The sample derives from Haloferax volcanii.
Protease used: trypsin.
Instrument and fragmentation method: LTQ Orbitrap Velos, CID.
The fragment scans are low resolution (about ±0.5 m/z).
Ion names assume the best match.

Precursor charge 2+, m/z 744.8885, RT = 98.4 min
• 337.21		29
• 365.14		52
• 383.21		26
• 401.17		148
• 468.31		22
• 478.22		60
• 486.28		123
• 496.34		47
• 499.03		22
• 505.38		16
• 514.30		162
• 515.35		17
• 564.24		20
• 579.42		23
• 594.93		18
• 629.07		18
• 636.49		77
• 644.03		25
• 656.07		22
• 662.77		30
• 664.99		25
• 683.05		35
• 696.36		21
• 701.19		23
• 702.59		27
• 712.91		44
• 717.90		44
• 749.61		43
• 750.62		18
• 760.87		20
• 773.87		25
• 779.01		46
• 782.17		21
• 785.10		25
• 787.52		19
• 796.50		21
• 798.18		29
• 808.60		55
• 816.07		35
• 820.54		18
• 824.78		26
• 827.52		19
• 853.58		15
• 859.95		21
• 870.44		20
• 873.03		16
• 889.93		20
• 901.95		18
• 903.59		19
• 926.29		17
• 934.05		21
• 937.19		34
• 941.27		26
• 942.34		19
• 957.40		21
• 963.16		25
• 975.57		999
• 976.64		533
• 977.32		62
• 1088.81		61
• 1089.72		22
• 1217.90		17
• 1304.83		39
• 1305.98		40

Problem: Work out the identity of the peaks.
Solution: y5 579.42, y6 636.49, y7 749.61, y9 975.57, y10 1088.81, y12 1304.83, b4 401.17, b5 514.30, b8 853.58, b4-18 383.21, b5-18 496.34, a5 486.28, b5 iso1 515.35, y7 iso1 750.62, y9 iso1 976.64, y10 iso1 1089.72

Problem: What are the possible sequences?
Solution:
1. PSSEIPELGSFAVR | 99%